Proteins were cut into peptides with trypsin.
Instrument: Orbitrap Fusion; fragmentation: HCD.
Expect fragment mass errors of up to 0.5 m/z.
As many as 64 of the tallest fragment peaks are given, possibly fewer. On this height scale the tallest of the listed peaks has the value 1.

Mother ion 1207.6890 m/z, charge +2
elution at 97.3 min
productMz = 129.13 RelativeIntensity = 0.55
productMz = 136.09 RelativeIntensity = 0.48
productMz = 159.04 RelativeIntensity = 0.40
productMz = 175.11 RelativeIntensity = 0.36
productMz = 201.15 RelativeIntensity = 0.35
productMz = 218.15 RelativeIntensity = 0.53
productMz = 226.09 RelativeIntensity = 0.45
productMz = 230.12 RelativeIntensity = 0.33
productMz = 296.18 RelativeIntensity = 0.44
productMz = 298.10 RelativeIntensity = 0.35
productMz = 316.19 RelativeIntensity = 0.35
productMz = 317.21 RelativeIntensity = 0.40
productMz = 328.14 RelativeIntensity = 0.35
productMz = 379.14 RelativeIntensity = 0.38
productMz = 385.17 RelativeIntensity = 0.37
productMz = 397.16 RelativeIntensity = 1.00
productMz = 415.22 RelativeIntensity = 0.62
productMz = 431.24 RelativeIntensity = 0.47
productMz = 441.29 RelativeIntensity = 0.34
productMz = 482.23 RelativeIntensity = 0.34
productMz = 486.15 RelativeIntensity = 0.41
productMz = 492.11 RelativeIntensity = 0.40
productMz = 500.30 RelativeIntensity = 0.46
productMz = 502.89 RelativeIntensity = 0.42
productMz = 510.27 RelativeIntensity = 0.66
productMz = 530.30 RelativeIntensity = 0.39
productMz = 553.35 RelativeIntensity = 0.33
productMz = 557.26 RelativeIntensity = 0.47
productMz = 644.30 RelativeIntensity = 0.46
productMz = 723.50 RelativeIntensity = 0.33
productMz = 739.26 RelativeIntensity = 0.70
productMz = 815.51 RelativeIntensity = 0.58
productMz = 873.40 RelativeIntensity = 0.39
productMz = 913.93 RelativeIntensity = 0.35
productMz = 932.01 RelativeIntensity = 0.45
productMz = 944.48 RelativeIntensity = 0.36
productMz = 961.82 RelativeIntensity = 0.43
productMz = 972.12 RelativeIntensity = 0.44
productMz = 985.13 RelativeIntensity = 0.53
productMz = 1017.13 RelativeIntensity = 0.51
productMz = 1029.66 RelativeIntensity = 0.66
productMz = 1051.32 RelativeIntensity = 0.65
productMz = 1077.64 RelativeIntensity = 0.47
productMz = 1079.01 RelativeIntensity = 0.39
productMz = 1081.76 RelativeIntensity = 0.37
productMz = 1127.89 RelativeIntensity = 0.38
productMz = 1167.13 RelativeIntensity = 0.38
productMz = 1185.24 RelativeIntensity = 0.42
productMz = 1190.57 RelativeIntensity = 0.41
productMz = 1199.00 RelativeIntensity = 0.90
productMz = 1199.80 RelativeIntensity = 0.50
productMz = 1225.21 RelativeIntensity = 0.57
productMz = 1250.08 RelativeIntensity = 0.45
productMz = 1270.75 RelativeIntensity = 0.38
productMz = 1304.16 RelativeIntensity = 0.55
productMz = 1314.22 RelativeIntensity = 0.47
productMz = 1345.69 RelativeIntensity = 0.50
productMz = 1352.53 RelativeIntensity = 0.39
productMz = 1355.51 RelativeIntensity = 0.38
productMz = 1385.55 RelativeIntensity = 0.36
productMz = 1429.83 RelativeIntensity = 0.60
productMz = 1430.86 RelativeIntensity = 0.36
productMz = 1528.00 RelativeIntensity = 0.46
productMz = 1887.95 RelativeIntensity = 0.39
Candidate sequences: {"VTITIAADSIETAVK[Trimethyl]SELVNVAK": 0.85, "another sequence or form": 0.15}
Molecular formula: C107H188N26O36; Calculated monoisotopic mass: 2413.3680 Da; Error: -1.9 ppm; Intensity explained: 28%; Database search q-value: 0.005; Measured neutral mass: 2413.363 Da
Ions assigned: precursor-H2O^2 = 1199.00; y9 = 1029.66; y20^2 = 1051.32; b4 = 415.22; y13 = 1429.83; y15^2 = 815.51; y1-H2O = 129.13; y2 = 218.15; y4 = 431.24; a5 = 500.30; b3-H2O = 296.18; y3 = 317.21; y5 = 530.30; y18^2 = 944.48; y13 13C = 1430.86; b2 = 201.15